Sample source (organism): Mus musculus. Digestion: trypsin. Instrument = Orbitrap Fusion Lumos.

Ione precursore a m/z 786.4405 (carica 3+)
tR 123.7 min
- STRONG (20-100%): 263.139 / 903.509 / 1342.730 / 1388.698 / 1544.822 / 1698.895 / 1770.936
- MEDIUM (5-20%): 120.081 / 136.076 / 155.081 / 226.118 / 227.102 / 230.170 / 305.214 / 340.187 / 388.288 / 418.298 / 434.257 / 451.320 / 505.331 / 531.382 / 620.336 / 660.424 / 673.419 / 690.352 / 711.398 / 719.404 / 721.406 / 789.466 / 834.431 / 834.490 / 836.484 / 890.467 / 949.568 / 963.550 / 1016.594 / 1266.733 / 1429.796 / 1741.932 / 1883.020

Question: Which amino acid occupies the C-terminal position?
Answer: It is phenylalanine (F).

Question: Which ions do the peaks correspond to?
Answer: 120.08 [imm(F)], 136.08 [imm(Y)], 155.08 [internal PG], 226.12 [internal PGA], 263.14 [y2], 305.21 [cleaved tag], 434.26 [b1], 620.34 [b2], 711.40 [internal DK[+304.2071]Y], 719.40 [b3], 834.43 [b4], 1266.73 [b5], 1429.80 [b6], 1544.82 [b7], 1698.90 [b9], 1883.02 [b11]

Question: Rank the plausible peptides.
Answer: [+304.2071]-EWVDK[+304.2071]YDPGALVIPF
Confidence in the match: 0.99

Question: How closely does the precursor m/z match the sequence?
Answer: Taking 786.4394 as the calculated m/z, the error equals +1.4 ppm.

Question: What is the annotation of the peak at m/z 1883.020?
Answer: It is b11 at m/z 1883.020: the first 11 residues (EWVDKYDPGAL), charge 1+.

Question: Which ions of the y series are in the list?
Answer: y2.

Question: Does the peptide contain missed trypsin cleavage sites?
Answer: Number missed: 1, directly after K5.